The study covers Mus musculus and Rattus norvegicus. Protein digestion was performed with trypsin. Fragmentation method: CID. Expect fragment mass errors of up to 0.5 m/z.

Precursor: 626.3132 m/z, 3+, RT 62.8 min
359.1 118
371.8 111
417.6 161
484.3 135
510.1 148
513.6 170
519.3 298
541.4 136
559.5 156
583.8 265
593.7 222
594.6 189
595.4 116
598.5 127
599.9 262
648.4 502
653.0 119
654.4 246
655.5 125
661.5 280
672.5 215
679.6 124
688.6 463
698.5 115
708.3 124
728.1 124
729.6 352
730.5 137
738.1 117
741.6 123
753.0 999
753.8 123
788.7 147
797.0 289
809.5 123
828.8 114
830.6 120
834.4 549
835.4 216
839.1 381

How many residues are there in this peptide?
Residues: 17.

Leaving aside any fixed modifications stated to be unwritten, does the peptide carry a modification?
Yes, it has carbamidomethylation on C14.

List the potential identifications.
* SLTTVGLSGNLWEC[+57.0215]SPR (0.99)

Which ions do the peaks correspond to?
y3 (359.1) | y4 (519.3) | y5 (648.4) | b7-H2O (654.4) | b7-H2O M+1 (655.5) | b7 (672.5) | y12 2+ (688.6) | y13 2+ (738.1) | y14 2+ (788.7) | y6 (834.4) | y6 M+1 (835.4) | y15 2+ (839.1)